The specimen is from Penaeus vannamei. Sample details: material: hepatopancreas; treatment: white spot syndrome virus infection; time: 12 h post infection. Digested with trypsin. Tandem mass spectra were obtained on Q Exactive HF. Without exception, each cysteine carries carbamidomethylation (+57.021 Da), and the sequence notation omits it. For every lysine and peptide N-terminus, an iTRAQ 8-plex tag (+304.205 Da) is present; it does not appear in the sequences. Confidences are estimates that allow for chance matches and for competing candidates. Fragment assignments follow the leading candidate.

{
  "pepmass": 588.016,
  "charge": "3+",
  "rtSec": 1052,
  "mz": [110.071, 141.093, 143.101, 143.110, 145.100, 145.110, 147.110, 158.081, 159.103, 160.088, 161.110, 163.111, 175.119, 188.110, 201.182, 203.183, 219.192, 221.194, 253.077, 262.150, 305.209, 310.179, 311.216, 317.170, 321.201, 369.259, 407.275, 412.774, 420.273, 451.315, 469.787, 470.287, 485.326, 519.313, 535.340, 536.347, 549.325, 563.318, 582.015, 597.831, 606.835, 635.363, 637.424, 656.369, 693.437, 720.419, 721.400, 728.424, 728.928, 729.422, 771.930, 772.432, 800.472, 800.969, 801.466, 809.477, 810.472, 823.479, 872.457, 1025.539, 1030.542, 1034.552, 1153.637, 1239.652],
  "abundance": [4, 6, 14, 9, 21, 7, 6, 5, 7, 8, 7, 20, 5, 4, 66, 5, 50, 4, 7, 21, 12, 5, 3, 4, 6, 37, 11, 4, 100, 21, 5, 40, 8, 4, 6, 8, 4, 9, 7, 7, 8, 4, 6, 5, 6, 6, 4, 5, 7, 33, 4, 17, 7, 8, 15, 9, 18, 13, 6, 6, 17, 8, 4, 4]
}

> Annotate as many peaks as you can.
intact tag at 305.209, b1(2+) at 369.259, b2(2+) at 412.774, y1 at 451.315, b3(2+) at 470.287, b5(2+) at 563.318, precursor-18(3+) at 582.015, b6-18(2+) at 597.831, b6(2+) at 606.835, y3 at 637.424, b7(2+) at 656.369, y5 at 823.479, y7 at 1025.539

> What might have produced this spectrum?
{"KSDGESVK": 0.98}

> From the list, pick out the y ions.
y1, y3, y5 and y7.